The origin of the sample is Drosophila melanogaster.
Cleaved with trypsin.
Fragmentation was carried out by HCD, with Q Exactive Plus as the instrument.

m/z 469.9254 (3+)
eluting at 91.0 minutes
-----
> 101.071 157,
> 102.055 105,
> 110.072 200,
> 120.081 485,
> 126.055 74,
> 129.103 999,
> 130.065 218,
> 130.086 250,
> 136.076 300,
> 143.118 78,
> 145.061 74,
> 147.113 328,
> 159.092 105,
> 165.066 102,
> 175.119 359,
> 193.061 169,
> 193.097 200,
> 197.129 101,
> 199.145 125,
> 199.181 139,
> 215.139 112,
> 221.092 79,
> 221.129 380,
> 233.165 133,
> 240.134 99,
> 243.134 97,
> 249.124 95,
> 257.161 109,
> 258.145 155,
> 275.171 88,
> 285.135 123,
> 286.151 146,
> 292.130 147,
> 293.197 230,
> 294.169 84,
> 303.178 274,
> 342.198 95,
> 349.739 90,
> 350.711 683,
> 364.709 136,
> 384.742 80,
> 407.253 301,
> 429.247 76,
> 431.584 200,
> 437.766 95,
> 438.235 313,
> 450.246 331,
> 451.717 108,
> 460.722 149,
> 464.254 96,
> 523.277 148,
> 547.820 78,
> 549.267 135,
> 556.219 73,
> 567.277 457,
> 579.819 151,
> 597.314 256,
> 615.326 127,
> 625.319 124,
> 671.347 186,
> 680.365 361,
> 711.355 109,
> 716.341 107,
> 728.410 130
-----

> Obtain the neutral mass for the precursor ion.
It comes to 1406.754 Da, via (m/z − 1.00728) × 3.

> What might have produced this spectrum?
  DGKKWIIEYQK (0.99)

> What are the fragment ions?
- imm. Q, 101.071
- imm. E, 102.055
- y1-H2O, 129.103
- y1-NH3, 130.086
- imm. Y, 136.076
- a2, 145.061
- y1, 147.113
- imm. W, 159.092
- y2-H2O, 257.161
- y2-NH3, 258.145
- y2, 275.171
- b6++, 364.709
- b4, 429.247
- y10+++, 431.584
- y3, 438.235
- precursor-NH3+++, 464.254
- y4-H2O, 549.267
- y4, 567.277
- b5-H2O, 597.314
- b5, 615.326
- y5, 680.365
- b6, 728.410